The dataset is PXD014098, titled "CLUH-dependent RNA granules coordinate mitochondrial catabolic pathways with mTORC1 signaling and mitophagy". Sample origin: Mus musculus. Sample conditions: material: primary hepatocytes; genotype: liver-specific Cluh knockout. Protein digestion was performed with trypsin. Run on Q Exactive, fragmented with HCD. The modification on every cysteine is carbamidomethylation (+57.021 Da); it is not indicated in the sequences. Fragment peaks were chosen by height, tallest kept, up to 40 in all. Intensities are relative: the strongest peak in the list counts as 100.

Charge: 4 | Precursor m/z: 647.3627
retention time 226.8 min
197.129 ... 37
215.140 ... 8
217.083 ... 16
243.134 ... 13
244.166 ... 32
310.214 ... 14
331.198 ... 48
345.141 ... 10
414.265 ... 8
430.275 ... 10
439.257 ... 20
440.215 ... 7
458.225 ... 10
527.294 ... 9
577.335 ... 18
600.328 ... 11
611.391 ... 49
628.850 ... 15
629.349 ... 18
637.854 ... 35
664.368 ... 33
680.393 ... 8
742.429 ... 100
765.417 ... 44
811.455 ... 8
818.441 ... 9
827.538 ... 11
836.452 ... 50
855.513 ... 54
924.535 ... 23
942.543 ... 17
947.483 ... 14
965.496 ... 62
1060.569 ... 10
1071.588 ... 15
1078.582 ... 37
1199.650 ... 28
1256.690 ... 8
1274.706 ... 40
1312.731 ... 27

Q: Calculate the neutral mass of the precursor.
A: Neutral mass = 4 × (m/z − 1.00728) = 2585.422 Da.

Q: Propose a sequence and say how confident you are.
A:
* IRLIDMLSEAGLPVIEATSFVSPK, very strong, 99%

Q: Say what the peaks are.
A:
197.13,int. PV
215.14,int. IE-28
217.08,int. SE
243.13,int. IE
244.17,y2
310.21,int. LPV
331.20,y3
345.14,int. SEAG
439.26,int. PVIE
527.29,b9-18(2+)
577.34,y5
600.33,b11(2+)
611.39,b5
628.85,y12-18(2+)
629.35,y12-18(2+)+i
637.85,y12(2+)
664.37,y6
742.43,b6
765.42,y7
818.44,y8-18
836.45,y8
855.51,b7
924.54,b8-18
942.54,b8
947.48,y9-18
965.50,y9
1060.57,y10-18
1071.59,b9
1078.58,y10
1199.65,b11
1256.69,y12-18
1274.71,y12
1312.73,b12

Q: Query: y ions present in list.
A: y2, y3, y5, y6, y7, y8, y9, y10 and y12.

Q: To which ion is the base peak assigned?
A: m/z 742.429 represents b6, namely the first 6 residues (IRLIDM), charge 1+.